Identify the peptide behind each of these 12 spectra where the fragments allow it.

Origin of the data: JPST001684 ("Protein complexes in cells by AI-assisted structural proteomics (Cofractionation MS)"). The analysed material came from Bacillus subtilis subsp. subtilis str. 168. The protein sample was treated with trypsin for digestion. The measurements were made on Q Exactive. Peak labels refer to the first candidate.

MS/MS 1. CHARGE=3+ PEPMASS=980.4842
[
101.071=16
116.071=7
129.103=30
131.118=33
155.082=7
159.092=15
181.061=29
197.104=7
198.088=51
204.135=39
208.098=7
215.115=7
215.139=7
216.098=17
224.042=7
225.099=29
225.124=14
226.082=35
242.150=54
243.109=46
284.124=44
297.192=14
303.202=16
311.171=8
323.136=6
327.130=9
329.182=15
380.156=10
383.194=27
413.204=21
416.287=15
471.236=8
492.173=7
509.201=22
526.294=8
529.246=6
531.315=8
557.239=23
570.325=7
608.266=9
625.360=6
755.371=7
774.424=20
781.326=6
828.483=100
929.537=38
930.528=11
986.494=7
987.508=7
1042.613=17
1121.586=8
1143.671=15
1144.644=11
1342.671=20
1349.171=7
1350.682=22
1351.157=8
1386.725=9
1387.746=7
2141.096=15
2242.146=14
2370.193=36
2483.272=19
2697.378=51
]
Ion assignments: y2 +GK = 204.135 | y3 +V = 303.202 | y4 +L = 416.287 | y5 +D = 531.315 | y8 +PSL = 828.483 | y9 +T = 929.537 | y10 +L = 1042.613 | y11 +T = 1143.671 | y20 = 2141.096 | y25 = 2697.378 | y25 2+ = 1349.171 | b2 +QN = 243.109 | y1-H2O = 129.103 | b2-H2O = 225.099 | b2-NH3 = 226.082 | b3-NH3 = 323.136 | b4-NH3 = 380.156 | b5-NH3 = 509.201 | b6-NH3 = 608.266 | b7-H2O = 781.326 | a1 = 101.071 | a2 = 215.115 | int. PG = 155.082 | int. TL = 215.139 | int. PGE = 284.124 | int. PAK = 297.192 | int. PGEV = 383.194 | int. PSLD = 413.204 | int. C[+71.0371]PAK = 471.236 | int. PGEVC[+71.0371] = 557.239 | int. PSLDLV = 625.360 | int. PAKWEE[+14.0157] = 755.371 | imm W = 159.092
Peptide call: QNPGEVC[+71.0371]PAKWEE[+14.0157]GGETLTPSLDLVGK, probability 0.15; alternatively QNPGEVC[+71.0371]PAKWEEGGE[+14.0157]TLTPSLDLVGK, probability 0.15; alternatively QNPGEVC[+71.0371]PAKWE[+14.0157]EGGETLTPSLDLVGK, probability 0.10
The peaks do not settle the modification site.
Precursor neutral mass: 2938.431 Da

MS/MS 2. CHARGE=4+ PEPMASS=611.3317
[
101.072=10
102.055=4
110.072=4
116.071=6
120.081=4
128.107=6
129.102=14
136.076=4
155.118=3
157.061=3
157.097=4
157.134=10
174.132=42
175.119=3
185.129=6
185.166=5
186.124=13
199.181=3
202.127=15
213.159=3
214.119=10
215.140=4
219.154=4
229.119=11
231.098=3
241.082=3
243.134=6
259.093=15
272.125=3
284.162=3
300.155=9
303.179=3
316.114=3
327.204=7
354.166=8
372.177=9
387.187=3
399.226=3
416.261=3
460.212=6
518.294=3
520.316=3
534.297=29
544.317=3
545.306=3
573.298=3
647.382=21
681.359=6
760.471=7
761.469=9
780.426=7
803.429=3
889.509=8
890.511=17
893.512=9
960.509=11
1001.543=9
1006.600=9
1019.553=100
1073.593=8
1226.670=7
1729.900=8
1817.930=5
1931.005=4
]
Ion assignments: y1 +R = 175.119 | y2 +Q = 303.179 | y3 +I = 416.261 | y4 +Q = 544.317 | y10 = 1226.670 | y14 = 1729.900 | b2 +ID = 229.119 | b3 +A = 300.155 | imm Q = 101.072 | imm E = 102.055 | imm H = 110.072
Peptide call: IDAIVISTQHHPEITLEQIQR at M+1, probability 0.55; alternatively IDAIVISTQ[+0.9840]HHPEITLEQIQR, probability 0.25
Precursor neutral mass: 2441.298 Da (M+1 peak)

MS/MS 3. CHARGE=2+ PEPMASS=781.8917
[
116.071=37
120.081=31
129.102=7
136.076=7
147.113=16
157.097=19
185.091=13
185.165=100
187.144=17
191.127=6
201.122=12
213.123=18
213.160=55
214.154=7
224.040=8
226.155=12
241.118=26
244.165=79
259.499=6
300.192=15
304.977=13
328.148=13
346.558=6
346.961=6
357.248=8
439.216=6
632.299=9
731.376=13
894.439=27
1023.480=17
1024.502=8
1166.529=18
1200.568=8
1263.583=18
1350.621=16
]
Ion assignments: y1 +K = 147.113 | y2 +P = 244.165 | y3 +L = 357.248 | y6 +MNE = 731.376 | y7 +Y = 894.439 | y8 +E = 1023.480 | y9 +E[+14.0157] = 1166.529 | y10 +P = 1263.583 | y10 2+ = 632.299 | y11 +S = 1350.621 | b2 +VI = 213.160 | b3 +S = 300.192 | y1-H2O = 129.102 | y2-H2O = 226.155 | a2 = 185.165 | int. SP-CO = 157.097 | int. SP = 185.091 | int. IS = 201.122 | int. PE[+14.0157]-CO = 213.123 | int. PE[+14.0157] = 241.118 | int. SPE[+14.0157] = 328.148 | imm Y = 136.076
Peptide call: VISPE[+14.0157]EYMNELPK, probability 0.85
PTMs: methylation on E5
Molecular formula: C70H111N15O23S
Calculated mass: 1561.7698 Da
Bonds covered: 9 of 12
Precursor neutral mass: 1561.769 Da
Stretches of unproven order: V1-I2, M8-E10

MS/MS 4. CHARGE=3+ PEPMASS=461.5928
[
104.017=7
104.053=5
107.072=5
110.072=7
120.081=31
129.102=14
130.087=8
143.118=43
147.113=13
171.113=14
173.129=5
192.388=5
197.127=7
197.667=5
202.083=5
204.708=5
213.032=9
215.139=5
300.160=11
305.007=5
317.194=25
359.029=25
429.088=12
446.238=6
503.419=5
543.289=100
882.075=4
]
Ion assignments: y2 +QR[+14.0157] = 317.194 | y3 +E = 446.238 | y4 +P = 543.289 | b2 +GI = 171.113 | b3 +E = 300.160 | a2 = 143.118 | int. SN = 202.083
Peptide call: GIEISNLLPEQR[+14.0157], probability 0.25; alternatively GIEISNLLPE[+14.0157]QR, probability 0.15
The peaks do not settle the modification site.
Precursor neutral mass: 1381.757 Da

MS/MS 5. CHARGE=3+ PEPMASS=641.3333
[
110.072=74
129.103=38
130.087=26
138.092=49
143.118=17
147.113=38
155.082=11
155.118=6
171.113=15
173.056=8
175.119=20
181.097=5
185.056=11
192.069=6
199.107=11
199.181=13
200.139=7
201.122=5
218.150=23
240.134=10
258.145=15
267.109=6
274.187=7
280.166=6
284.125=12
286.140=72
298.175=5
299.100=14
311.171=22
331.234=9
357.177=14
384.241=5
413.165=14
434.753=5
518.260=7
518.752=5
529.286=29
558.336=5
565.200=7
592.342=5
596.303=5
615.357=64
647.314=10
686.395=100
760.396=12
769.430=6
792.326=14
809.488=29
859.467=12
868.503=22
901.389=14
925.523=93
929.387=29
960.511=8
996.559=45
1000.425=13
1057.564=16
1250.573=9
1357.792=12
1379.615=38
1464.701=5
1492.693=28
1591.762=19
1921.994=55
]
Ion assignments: y1 +K = 147.113 | y2 +A = 218.150 | y3 +L = 331.234 | y7 = 809.488 | y13 = 1357.792 | b2 +SN[-17.0265] = 185.056 | b3 +N = 299.100 | b5 +EH = 565.200 | b8 +GVA = 792.326 | b9 +H = 929.387 | b10 +A = 1000.425 | b12 +IH = 1250.573 | b13 +E = 1379.615 | b14 +L = 1492.693 | b15 +V = 1591.762 | y1-H2O = 129.103 | y1-NH3 = 130.087 | y2-H2O = 200.139 | y2-NH3 = 201.122 | a9 = 901.389 | a14 = 1464.701 | precursor = 1921.994 | imm H = 110.072
Peptide call: SN[-17.0265]NEHGVAHAIHELVLAK, probability 0.45; alternatively SNN[-17.0265]EHGVAHAIHELVLAK, probability 0.25
The peaks do not settle the modification site.
Precursor neutral mass: 1920.978 Da

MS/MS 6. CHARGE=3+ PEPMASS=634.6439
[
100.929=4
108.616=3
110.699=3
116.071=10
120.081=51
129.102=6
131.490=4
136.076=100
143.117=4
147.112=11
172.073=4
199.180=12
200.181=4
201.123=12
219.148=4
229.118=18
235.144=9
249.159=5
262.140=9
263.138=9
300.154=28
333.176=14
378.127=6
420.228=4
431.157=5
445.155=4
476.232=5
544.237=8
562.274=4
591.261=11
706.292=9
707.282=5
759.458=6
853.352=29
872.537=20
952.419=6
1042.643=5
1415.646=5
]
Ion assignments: y1 +K = 147.112 | y2 +D = 262.140 | y3 +A = 333.176 | y4 +E[+14.0157] = 476.232 | y5 +D = 591.261 | y6 +D = 706.292 | y7 +F = 853.352 | y8 +V = 952.419 | y1-H2O = 129.102 | a2 = 199.180 | int. YV-CO = 235.144 | int. YV = 263.138 | int. FDD = 378.127 | int. DDE[+14.0157]A = 445.155 | imm F = 120.081 | imm Y = 136.076
Peptide call: IIGNEFIYVFDDE[+14.0157]ADK, probability 0.85
PTMs: methylation on E13
Molecular formula: C88H128N18O29
Calculated mass: 1900.9095 Da
Bonds covered: 8 of 15
Precursor neutral mass: 1900.910 Da
Stretches of unproven order: I1-Y8

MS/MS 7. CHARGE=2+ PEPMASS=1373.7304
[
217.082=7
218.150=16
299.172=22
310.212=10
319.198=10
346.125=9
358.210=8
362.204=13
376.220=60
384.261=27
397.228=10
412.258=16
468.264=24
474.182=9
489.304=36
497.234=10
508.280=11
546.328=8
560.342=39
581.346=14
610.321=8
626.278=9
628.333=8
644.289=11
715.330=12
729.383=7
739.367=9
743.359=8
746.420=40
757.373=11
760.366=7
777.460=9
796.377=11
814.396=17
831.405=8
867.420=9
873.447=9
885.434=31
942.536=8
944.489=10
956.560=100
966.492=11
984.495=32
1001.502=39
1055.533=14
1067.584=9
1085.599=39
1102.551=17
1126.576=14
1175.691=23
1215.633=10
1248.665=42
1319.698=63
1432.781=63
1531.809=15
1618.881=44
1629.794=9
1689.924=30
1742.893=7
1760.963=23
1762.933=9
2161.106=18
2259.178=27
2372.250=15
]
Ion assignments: y4 = 362.204 | y6 +AI = 546.328 | y17 = 1762.933 | b4 = 299.172 | b5 +L = 412.258 | b7 +SE = 628.333 | b8 +E = 757.373 | b9 +Q = 885.434 | b10 +V = 984.495 | b11 +A = 1055.533 | b12 +A = 1126.576 | y17-NH3 2+ = 873.447 | y23-H2O 2+ = 1215.633 | b7-H2O = 610.321 | b8-H2O = 739.367 | b9-H2O = 867.420 | b10-H2O = 966.492 | a5 = 384.261 | a8 = 729.383
Peptide call: GLAGLSEEQVAASVIAYEPIW[+15.9949]AIGTGK, probability 0.35
Precursor neutral mass: 2745.446 Da

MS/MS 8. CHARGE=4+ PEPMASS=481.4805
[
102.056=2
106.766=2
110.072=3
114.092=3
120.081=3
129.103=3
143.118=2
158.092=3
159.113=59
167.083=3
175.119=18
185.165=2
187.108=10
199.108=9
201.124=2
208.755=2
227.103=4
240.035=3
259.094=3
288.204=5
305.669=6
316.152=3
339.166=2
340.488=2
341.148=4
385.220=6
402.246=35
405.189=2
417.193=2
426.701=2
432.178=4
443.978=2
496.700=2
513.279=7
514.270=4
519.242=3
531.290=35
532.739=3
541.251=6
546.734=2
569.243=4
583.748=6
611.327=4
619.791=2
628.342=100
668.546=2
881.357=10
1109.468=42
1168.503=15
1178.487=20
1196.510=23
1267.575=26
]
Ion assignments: y1 +R = 175.119 | y2 +I = 288.204 | y3 +N = 402.246 | y4 +E = 531.290 | y5 +P = 628.342 | b2 +SV = 187.108 | b3 +E = 316.152 | b8 = 881.357 | b10 +LD = 1109.468 | b11 +S = 1196.510 | y1-NH3 = 158.092 | y3-NH3 = 385.220 | y4-H2O = 513.279 | y5-H2O 2+ = 305.669 | b11-H2O = 1178.487 | a2 = 159.113 | a11 = 1168.503 | int. PE-CO = 199.108 | int. PE = 227.103 | int. PEN = 341.148 | imm E = 102.056
Peptide call: SVEELVADLDSVPENIR, carrying a calcium ion in place of two protons (+37.947 Da) at an undetermined site, probability 0.90
Precursor neutral mass: 1921.893 Da

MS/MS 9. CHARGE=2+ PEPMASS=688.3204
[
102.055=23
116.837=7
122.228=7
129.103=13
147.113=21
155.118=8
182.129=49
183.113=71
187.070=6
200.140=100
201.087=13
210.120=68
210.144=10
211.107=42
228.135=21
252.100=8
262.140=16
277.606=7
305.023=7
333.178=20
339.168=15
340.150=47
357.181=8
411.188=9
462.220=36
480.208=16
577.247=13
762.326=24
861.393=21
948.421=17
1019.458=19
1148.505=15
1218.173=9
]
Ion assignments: y1 +K = 147.113 | y2 +D = 262.140 | y3 +A = 333.178 | y4 +E = 462.220 | y5 +N[+0.9840] = 577.247 | y7 +AN = 762.326 | y8 +V = 861.393 | y9 +S = 948.421 | y10 +A = 1019.458 | y11 +E = 1148.505 | b2 +QV = 228.135 | b3 +E = 357.181 | y1-H2O = 129.103 | b2-H2O = 210.120 | b2-NH3 = 211.107 | b3-H2O = 339.168 | b3-NH3 = 340.150 | b4-NH3 = 411.188 | a2 = 200.140 | int. AD = 187.070 | int. EA = 201.087 | imm E = 102.055
Peptide call: QVEASVANN[+0.9840]EADK, probability 0.98
PTMs: deamidation on N9
Molecular formula: C55H90N16O25
Calculated mass: 1374.6263 Da
Bonds covered: 10 of 12
Precursor neutral mass: 1374.626 Da
Stretches of unproven order: Q1-V2, A7-N8

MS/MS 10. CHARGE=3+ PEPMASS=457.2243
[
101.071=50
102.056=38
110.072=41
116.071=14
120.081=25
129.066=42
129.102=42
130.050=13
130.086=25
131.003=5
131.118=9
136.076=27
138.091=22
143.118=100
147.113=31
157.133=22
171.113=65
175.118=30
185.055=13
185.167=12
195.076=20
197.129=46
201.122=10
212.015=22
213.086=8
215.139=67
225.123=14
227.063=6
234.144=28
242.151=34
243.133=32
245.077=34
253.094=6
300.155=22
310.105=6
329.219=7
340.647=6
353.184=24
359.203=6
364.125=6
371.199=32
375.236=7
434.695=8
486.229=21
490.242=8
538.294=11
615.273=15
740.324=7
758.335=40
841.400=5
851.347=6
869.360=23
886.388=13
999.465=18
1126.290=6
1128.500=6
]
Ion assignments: y1 +K = 147.113 | y2 +S = 234.144 | y4 +DH = 486.229 | y5 +E = 615.273 | y6 +E[+14.0157] = 758.335 | y7 +Q = 886.388 | y9 +EL = 1128.500 | b2 +AG = 129.066 | b3 +L = 242.151 | b9 = 999.465 | y1-H2O = 129.102 | y1-NH3 = 130.086 | y6-H2O = 740.324 | y7-NH3 = 869.360 | y7-H2O 2+ = 434.695 | b4-H2O = 353.184 | a2 = 101.071 | int. GLE = 300.155 | imm E = 102.056 | imm H = 110.072
Peptide call: AGLELQE[+14.0157]EDHSK, probability 0.85
PTMs: methylation on E7
Molecular formula: C57H92N16O23
Calculated mass: 1368.6521 Da
Bonds covered: 9 of 11
Precursor neutral mass: 1368.651 Da
Stretches of unproven order: A1-G2, E4-L5

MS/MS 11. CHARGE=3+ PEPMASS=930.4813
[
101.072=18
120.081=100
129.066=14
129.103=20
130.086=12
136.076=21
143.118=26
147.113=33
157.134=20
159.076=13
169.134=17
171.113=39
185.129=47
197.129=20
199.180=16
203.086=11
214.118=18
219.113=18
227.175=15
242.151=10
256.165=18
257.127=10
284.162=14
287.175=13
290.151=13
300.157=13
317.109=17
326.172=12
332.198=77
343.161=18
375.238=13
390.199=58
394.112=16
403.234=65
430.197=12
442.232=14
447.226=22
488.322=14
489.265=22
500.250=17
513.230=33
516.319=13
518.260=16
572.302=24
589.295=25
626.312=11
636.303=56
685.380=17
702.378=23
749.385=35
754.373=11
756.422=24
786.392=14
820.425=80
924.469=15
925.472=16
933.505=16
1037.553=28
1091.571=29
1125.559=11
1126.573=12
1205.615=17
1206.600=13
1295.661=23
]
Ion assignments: y1 +K = 147.113 | y4 +GGE = 390.199 | y5 +V = 489.265 | y6 +M[+15.9949] = 636.303 | y7 +I = 749.385 | y8 +A = 820.425 | y9 +L = 933.505 | y11 +GT = 1091.571 | y12 +N = 1205.615 | b2 +AL = 185.129 | b3 +F = 332.198 | b4 +A = 403.234 | b5 +L = 516.319 | b7 +DA = 702.378 | y1-H2O = 129.103 | y1-NH3 = 130.086 | y6-CH4SO = 572.302 | y8-CH4SO = 756.422 | a2 = 157.134 | a4 = 375.238 | a5 = 488.322 | precursor-NH3 3+ = 924.469 | int. GA = 129.066 | int. IG-CO = 143.118 | int. GT = 159.076 | int. PV-CO = 169.134 | int. IG = 171.113 | int. PV = 197.129 | int. VGG = 214.118 | int. FA = 219.113 | int. IGA = 242.151 | int. PVS = 284.162 | int. ALD = 300.157 | int. SGGD = 317.109 | int. GGDI = 343.161 | int. FALD = 447.226 | int. PVSGGD = 513.230 | imm Q = 101.072 | imm F = 120.081
Peptide call: ALFALDAPVSGGDIGAQNGTLAIM[+15.9949]VGGEK at M+1, probability 0.85; alternatively ALFALDAPVSGGDIGAQN[+0.9840]GTLAIM[+15.9949]VGGEK, probability 0.10
The 1 Da shift has two readings: isotope or deamidation.
PTMs: oxidation on M24
Molecular formula: C121H198N32O41S
Calculated mass: 2787.4113 Da
Bonds covered: 14 of 28
Precursor neutral mass: 2788.422 Da (M+1 peak)
Stretches of unproven order: A1-L2, D6-A7, P8-Q17, G19-T20, G26-E28

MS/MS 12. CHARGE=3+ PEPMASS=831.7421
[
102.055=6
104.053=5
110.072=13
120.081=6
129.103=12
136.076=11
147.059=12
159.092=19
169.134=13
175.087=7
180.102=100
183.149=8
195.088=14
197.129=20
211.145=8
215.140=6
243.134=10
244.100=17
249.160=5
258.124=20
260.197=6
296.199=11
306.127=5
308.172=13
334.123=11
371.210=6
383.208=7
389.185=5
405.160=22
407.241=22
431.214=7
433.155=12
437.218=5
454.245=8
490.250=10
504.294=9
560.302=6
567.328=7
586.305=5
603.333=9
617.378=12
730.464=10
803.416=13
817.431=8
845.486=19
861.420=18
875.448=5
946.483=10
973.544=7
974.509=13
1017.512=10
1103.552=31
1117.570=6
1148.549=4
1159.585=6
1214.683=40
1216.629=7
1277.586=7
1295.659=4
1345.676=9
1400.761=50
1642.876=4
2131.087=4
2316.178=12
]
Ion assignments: y2 +LK = 260.197 | y7 = 803.416 | y8 +E[+14.0157] = 946.483 | y9 +A = 1017.512 | y10 +M = 1148.549 | y11 +E = 1277.586 | b4 = 504.294 | b7 +ENN = 861.420 | b7 2+ = 431.214 | b8 +I = 974.509 | b9 +E = 1103.552 | b10 +I = 1216.629 | b11 +E = 1345.676 | y1-H2O = 129.103 | b5-H2O 2+ = 308.172 | imm E = 102.055 | imm M = 104.053 | imm Y = 136.076
Peptide call: RYLAENNIEIEMAE[+14.0157]GDEELLK, probability 0.40; alternatively RYLAENNIEIEMAEGDE[+14.0157]ELLK, probability 0.20; alternatively RYLAENNIEIEMAEGDEE[+14.0157]LLK, probability 0.20; alternatively RYLAENNIEIEMAEGD[+14.0157]EELLK, probability 0.10
The peaks do not settle the modification site.
Precursor neutral mass: 2492.204 Da